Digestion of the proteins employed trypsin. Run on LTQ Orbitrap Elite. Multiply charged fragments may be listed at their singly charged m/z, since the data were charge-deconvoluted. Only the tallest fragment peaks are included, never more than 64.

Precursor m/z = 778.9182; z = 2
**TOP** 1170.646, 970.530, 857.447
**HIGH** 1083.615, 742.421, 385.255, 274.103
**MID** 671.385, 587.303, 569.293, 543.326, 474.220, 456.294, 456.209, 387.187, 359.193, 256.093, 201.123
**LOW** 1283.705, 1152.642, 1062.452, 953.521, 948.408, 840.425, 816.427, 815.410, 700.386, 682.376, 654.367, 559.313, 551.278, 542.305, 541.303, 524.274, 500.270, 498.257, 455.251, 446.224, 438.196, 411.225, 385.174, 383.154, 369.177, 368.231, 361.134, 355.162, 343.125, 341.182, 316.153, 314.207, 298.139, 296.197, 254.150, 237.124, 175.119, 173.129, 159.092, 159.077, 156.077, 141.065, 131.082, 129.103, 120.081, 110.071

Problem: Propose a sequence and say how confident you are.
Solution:
- ASDISLLDAQSAPLR (0.99)

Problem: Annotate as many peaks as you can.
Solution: 131.082 [a2] | 141.065 [b2-18] | 159.077 [b2] | 173.129 [internal IS-28] | 175.119 [y1] | 201.123 [internal IS] | 256.093 [b3-18] | 274.103 [b3] | 296.197 [internal ISL-18] | 298.139 [internal SDI-18] | 314.207 [internal ISL] | 316.153 [internal SDI] | 359.193 [a4] | 368.231 [y3-17] | 369.177 [b4-18] | 385.255 [y3] | 387.187 [b4] | 446.224 [a5] | 456.209 [b5-18] | 456.294 [y4] | 474.220 [b5] | 542.305 [y10^2] | 543.326 [y5] | 569.293 [b6-18] | 587.303 [b6] | 671.385 [y6] | 682.376 [b7-18] | 700.386 [b7] | 742.421 [y7] | 815.410 [b8] | 840.425 [y8-17] | 857.447 [y8] | 970.530 [y9] | 1083.615 [y10] | 1152.642 [y11-18] | 1170.646 [y11]

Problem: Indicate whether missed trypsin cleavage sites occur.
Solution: Zero.

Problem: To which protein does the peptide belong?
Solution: Beta-lactoglobulin (LGB, P02754, Bos taurus), residues 42 to 56.

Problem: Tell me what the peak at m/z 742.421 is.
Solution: The peak at m/z 742.421 belongs to y7, i.e. the last 7 residues (AQSAPLR), charge 1+.